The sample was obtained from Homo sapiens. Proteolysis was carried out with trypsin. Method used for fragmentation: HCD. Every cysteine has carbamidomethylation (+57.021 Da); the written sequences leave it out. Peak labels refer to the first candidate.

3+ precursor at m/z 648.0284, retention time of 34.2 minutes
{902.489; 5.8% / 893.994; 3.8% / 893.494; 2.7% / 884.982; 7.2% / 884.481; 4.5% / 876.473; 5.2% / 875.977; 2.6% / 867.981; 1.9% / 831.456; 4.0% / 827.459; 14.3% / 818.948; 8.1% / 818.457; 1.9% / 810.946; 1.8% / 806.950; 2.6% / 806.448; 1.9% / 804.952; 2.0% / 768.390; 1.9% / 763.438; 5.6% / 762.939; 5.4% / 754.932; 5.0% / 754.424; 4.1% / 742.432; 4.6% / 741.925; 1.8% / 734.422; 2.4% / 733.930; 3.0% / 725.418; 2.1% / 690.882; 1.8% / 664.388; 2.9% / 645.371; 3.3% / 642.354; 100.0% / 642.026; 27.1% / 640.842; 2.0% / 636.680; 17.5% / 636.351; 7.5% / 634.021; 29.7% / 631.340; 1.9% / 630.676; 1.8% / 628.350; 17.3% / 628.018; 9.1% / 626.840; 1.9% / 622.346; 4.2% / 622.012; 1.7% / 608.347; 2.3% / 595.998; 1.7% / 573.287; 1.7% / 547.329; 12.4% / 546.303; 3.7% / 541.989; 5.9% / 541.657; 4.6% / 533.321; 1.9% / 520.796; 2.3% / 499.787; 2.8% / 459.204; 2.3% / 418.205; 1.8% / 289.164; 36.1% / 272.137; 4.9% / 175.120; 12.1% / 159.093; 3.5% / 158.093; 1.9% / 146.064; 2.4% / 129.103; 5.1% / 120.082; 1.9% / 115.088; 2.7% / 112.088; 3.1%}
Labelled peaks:
112.088: imm R-NH3
146.064: a1
158.093: y1-NH3
159.093: imm W
175.120: y1
272.137: y2-NH3
289.164: y2
418.205: y3
459.204: b3
520.796: b8 2+
546.303: y4
547.329: y13 3+
628.350: y5-NH3
640.842: b10-NH3 2+
642.026: precursor-H2O 3+
642.354: precursor-NH3 3+
645.371: y5
664.388: y11 2+
733.930: y12-NH3 2+
742.432: y12 2+
754.424: b12-NH3 2+
754.932: b12-NH3 2+ M+1
762.939: b12 2+
763.438: b12 2+ M+1
768.390: b6-NH3
818.457: b13-H2O 2+
818.948: b13-NH3 2+
827.459: b13 2+
831.456: y6
884.481: b7
902.489: y7
Interpretation: [+42.0106]-MERRLGVRAWVKENR
Probability correct: 0.99
Modified residues: acetylation on the N-terminus; Molecular formula: C83H140N30O22S; Calculated monoisotopic mass: 1941.0479 Da; Explained intensity: 68%; Bond coverage: 11 of 14; Protein's organism: Homo sapiens; Observed mass: 1941.063 Da; Order not shown by the fragments: M1-E2, L5-V7